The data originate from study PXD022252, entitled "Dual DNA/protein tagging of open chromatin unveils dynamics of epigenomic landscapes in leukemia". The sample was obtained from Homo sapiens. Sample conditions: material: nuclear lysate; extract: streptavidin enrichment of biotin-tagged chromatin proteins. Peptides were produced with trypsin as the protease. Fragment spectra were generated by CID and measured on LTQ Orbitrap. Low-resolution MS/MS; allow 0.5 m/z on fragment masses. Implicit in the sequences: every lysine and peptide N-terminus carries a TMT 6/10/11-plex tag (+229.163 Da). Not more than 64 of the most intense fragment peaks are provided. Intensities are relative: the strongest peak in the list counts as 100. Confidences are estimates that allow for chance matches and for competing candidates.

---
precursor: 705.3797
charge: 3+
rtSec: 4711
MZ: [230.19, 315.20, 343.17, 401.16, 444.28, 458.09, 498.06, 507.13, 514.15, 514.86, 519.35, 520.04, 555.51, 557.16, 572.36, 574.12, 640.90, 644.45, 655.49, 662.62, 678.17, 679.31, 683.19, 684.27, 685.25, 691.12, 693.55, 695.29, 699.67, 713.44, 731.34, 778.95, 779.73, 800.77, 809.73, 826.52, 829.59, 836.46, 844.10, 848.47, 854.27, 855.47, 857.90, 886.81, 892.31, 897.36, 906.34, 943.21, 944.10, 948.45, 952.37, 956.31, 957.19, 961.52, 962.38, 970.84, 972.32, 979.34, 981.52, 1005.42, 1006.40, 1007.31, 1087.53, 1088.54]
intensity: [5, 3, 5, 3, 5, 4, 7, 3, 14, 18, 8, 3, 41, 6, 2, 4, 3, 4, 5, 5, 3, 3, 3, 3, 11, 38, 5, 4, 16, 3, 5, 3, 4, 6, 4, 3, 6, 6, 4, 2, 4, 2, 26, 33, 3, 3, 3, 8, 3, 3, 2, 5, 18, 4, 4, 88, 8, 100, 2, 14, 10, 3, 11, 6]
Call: ITISSLQDLTLYNPER with a sodium ion in place of a proton (+21.982 Da); the site is not settled
Conf.: good
From protein: Insulin-like growth factor 2 mRNA-binding protein 1 (IGF2BP1, Q9NZI8)
Measured neutral mass: 2113.117 Da
Fragment ions: 343.17 (b1), 401.16 (y3), 444.28 (b2), 498.06 (y4-NH3), 514.86 (y4), 555.51 (b8(2+)), 557.16 (b3), 678.17 (y5), 731.34 (b5), 857.90 (b13(2+)), 886.81 (y15(2+)), 892.31 (y7), 970.84 (b15(2+)), 972.32 (b7), 1005.42 (y8), 1006.40 (y8 M+1)